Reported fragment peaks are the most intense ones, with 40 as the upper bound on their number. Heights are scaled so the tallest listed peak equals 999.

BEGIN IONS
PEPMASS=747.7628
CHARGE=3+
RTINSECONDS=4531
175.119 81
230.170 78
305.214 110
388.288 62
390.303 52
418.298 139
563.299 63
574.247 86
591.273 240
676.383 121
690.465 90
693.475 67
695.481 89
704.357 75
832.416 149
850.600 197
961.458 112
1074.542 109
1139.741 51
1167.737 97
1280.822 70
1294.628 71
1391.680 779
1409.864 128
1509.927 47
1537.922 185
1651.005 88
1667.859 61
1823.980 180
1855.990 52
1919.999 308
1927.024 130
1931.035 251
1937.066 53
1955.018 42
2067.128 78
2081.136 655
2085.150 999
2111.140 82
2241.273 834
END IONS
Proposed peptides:
#1 [TMTpro]-LK[TMTpro]PGYLEQLPGMMR	secure
PTMs: a TMTpro tag on the N-terminus and a TMTpro tag on K2
Formula: C89[13C]14H171N21[15N]4O25S2
Calculated monoisotopic mass: 2240.2670 Da
Precursor error: -0.2 ppm
Share of listed intensity explained: 54%
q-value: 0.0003
Observed mass: 2240.267 Da
Order taken from the database: G4-Y5, P10-M13
Fragment annotation: 2241.273 = precursor+, 1391.680 = y(12)+, 591.273 = y(5)+, 850.600 = b(2)+, 1537.922 = b(8)+, 1823.980 = y(13)+, 832.416 = y(7)+, 418.298 = b(1)+, 1409.864 = b(7)+, 961.458 = y(8)+, 305.214 = intact tag, 1074.542 = y(9)+, 1167.737 = b(5)+, 1651.005 = b(9)+, 574.247 = y(5)-NH3+, 175.119 = y(1)+, 704.357 = y(6)+, 1294.628 = y(11)+, 1280.822 = b(6)+, 390.303 = a(1)+, 1139.741 = a(5)+, 1509.927 = a(8)+

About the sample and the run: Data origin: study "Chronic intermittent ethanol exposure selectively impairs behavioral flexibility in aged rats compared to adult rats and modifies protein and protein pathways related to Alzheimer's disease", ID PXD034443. The sample analysed here came from Rattus norvegicus. The sample: material: hippocampus; time: young adult (8 weeks old at start); tmt mix: ethanol gavage and water gavage rats; fraction: 20. The proteins had been digested by trypsin. Acquired on Q Exactive HF.